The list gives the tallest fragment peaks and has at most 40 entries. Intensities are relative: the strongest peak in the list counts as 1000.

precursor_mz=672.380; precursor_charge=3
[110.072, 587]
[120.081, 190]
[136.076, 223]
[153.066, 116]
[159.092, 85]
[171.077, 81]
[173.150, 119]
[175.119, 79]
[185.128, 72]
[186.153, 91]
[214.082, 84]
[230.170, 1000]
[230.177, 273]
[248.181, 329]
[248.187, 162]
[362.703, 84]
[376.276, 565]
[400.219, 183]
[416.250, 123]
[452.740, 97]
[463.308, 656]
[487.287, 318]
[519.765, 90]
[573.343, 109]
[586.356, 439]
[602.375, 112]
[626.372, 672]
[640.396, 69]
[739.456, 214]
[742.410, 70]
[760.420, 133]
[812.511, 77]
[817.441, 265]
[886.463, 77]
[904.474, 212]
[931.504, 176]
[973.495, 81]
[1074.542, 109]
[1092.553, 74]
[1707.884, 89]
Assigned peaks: 376.28 [y1], 463.31 [y2], 626.37 [y3], 739.46 [y4], 416.25 [b1], 487.29 [b2], 586.36 [b3], 760.42 [b5], 817.44 [b6], 904.47 [b7], 1092.55 [b9], 742.41 [b5-H2O], 886.46 [b7-H2O], 973.50 [b8-H2O], 1074.54 [b9-H2O], 185.13 [internal AL], 136.08 [imm Y], 159.09 [imm W], 230.17 [whole tag]
Shortlist:
  (+229.16)-WAVSSGSSTALLYSK(+229.16), 99%
Modifications: a TMT 6/10/11-plex tag on the N-terminus and a TMT 6/10/11-plex tag on K15 | Molecular formula: C86[13C]8H149N19[15N]2O27 | Monoisotopic mass: 2014.1141 Da | Share of listed intensity explained: 63% | Bonds covered: 11 of 14 | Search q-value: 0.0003 | Taxon: Homo sapiens | Observed mass: 2014.118 Da

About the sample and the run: Material from Homo sapiens was analysed. Cleavage enzyme: trypsin. Which instrument and fragmentation? Q Exactive HF and HCD.